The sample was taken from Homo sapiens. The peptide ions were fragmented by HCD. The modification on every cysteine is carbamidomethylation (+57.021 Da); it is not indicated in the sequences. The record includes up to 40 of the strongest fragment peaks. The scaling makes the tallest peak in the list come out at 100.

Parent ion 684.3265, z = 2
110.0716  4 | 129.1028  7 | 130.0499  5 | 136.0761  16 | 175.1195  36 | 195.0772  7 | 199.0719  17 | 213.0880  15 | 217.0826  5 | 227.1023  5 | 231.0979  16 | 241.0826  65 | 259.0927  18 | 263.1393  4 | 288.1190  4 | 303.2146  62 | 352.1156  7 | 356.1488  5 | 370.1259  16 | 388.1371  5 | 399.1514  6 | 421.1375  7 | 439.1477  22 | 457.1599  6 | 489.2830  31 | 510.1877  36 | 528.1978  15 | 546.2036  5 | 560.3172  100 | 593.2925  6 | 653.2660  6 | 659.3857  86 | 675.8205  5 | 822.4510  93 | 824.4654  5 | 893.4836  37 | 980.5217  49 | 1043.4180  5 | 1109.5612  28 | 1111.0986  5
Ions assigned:
* 175.1195 = y1 +R
* 303.2146 = y2 +K
* 489.2830 = y4 +GE
* 560.3172 = y5 +A
* 659.3857 = y6 +V
* 822.4510 = y7 +Y
* 893.4836 = y8 +A
* 980.5217 = y9 +S
* 1109.5612 = y10 +E
* 259.0927 = b2 +EE
* 388.1371 = b3 +E
* 546.2036 = b5 +SA
* 241.0826 = b2-H2O
* 370.1259 = b3-H2O
* 457.1599 = b4-H2O
* 528.1978 = b5-H2O
* 231.0979 = a2
* 675.8205 = p-NH3++
* 199.0719 = int. ES-H2O
* 217.0826 = int. ES
* 263.1393 = int. YV
* 288.1190 = int. ESA
* 136.0761 = imm(Y)
Top hit: EEESAYVAGEKR - 0.99
PTMs: none
Elemental formula: C57H90N16O23
Mass error: +1.4 ppm
Intensity explained: 83%
Backbone bonds with an ion: 9 of 11
Observed mass: 1366.638 Da
Stretches of unproven order: G9-E10